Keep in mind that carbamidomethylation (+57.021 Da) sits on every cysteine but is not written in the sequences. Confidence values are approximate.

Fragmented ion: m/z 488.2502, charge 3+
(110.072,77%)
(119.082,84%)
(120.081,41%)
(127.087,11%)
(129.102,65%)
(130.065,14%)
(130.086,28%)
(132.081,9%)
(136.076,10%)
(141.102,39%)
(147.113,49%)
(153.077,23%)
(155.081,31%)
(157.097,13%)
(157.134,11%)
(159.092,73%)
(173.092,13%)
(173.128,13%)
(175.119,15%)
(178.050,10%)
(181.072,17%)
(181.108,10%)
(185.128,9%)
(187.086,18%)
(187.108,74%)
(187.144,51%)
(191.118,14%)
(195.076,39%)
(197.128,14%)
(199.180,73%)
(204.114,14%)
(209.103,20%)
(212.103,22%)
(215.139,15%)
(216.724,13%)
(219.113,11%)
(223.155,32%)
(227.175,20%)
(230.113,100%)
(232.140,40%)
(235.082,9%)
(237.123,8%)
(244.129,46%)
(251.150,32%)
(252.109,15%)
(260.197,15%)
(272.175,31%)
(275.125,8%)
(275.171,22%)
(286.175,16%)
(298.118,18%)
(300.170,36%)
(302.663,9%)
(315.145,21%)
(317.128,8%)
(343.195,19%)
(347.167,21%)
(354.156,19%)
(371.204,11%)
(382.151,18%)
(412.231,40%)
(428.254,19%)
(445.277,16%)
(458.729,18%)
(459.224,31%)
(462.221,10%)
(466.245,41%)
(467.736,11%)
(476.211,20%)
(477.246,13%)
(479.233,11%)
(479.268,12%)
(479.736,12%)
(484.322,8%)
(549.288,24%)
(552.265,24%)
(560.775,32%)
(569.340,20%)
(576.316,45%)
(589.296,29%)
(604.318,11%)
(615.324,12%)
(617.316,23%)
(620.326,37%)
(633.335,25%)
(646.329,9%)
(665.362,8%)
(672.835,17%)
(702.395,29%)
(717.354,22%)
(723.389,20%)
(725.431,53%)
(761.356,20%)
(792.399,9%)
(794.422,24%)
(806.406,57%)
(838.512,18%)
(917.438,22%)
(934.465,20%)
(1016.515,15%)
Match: TQLWQWAHHGAK
Chance of being right: 99%
Mods: none
Molecular formula: C68H95N21O16
Precursor error: +1.5 ppm
Intensity explained: 32%
Cleavages seen: 9 of 11
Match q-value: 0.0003
Neutral mass: 1461.729 Da
Order not shown by the fragments: T1-Q2, G10-A11
Fragment annotation: y1 (147.113) | y3 (275.171) | y4 (412.231) | y5 (549.288) | y6 (620.326) | y7 (806.406) | y8 (934.465) | y8^2+ (467.736) | y9^2+ (560.775) | y10^2+ (617.316) | b2 (230.113) | b3 (343.195) | y1-H2O (129.102) | y1-NH3 (130.086) | y8-NH3 (917.438) | y8-NH3^2+ (459.224) | y9-NH3^2+ (552.265) | y11-NH3^2+ (672.835) | b2-H2O (212.103) | imm H (110.072) | imm W (159.092)

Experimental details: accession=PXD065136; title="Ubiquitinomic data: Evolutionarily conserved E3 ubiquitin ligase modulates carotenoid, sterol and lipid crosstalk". The origin of the sample is Phaffia rhodozyma. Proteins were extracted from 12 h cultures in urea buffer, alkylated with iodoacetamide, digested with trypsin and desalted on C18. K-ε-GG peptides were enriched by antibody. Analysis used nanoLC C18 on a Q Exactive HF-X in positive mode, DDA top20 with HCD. Sample conditions: strain: CBS 6938; material: cells; time: 12 h culture; extract: K-ε-GG ubiquitin remnant peptide enrichment. Digestion of the proteins employed trypsin. MS instrument: Q Exactive HF-X | fragmentation: HCD.